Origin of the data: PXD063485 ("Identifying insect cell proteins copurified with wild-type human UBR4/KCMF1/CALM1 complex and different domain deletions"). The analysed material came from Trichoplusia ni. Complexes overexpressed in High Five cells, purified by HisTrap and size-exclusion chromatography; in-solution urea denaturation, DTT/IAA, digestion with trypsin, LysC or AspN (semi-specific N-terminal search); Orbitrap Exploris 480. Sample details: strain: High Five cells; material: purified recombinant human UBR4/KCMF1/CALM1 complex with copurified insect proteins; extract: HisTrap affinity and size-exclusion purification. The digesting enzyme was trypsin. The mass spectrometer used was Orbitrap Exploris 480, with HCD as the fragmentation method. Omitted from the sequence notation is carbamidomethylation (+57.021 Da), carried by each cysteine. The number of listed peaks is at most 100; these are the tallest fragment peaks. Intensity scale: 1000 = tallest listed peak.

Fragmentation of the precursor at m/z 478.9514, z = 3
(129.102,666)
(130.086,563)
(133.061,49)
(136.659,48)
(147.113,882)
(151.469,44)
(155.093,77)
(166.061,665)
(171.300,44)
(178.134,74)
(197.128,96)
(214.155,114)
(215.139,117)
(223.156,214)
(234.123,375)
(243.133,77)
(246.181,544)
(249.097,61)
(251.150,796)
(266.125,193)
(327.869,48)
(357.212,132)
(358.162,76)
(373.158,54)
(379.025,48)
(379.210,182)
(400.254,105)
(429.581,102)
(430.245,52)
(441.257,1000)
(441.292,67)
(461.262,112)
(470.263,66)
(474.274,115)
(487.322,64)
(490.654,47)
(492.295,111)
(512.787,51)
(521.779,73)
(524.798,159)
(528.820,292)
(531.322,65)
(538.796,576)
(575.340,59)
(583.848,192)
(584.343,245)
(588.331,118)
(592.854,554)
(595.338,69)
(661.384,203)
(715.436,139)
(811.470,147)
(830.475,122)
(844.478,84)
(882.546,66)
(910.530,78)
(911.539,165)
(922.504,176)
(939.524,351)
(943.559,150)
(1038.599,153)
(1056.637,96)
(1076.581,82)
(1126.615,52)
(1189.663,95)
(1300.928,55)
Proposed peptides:
1. IHQLLARVEEVK	very strong
PTMs: none
Monoisotopic mass: 1433.8354 Da
Error: -2.1 ppm
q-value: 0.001
Measured neutral mass: 1433.832 Da
Order not fixed by the main ion series: A6-E10
Peaks accounted for: 147.113 is y1, 246.181 is y2, 830.475 is y7, 943.559 is y8, 1056.637 is y9, 528.820 is y9(2+), 592.854 is y10(2+), 661.384 is y11(2+), 441.257 is y11(3+), 251.150 is b2, 379.210 is b3, 492.295 is b4, 1189.663 is b10, 595.338 is b10(2+), 129.102 is y1-18, 130.086 is y1-17, 357.212 is y3-18, 583.848 is y10-18(2+), 584.343 is y10-17(2+), 223.156 is a2, 266.125 is int(HQ), 358.162 is int(VEE)